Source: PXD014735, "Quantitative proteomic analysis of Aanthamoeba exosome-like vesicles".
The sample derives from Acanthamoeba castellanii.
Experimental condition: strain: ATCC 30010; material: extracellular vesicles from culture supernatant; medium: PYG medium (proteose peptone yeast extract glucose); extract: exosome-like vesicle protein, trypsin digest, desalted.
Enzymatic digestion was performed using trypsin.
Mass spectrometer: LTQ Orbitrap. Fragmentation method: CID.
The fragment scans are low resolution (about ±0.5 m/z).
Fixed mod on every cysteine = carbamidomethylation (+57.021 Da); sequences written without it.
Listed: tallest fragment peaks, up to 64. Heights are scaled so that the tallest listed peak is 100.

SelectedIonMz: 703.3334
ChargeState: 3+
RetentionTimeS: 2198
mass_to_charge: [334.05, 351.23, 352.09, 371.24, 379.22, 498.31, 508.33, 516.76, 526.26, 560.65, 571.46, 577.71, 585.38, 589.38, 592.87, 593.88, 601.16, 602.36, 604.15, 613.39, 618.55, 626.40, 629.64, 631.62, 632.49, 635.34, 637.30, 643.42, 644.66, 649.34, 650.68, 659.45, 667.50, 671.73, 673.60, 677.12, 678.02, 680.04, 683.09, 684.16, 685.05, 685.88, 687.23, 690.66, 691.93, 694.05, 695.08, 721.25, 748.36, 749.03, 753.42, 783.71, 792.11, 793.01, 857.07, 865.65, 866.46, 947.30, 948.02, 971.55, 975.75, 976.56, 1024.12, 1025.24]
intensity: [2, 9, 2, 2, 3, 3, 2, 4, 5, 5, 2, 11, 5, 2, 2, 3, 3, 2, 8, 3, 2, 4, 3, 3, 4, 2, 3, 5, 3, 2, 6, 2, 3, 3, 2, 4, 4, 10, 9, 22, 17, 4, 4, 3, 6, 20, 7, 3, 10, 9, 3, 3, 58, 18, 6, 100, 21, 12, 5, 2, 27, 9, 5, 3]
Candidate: ASGYFSECSSYQRPIVTR, 0.99
Matched intensity: 53% | Protein: Peptidase family m1 domain containing protein (ACA1_217330, L8GQB4) | Residues: 372-389 | Observed mass: 2106.978 Da | Peptide ends: one end was not made by the enzyme | Stretches of unproven order: E7-C8, S9-R13, P14-R18
Peak identities:
351.23	a4
379.22	b4
526.26	b5
577.71	y14^3+
585.38	y5
604.15	y10^2+
613.39	b6
680.04	y17^3+
684.16	y11^2+ or b12^2+
748.36	y12^2+
792.11	y13^2+
865.65	y14^2+
947.30	y15^2+
975.75	y16^2+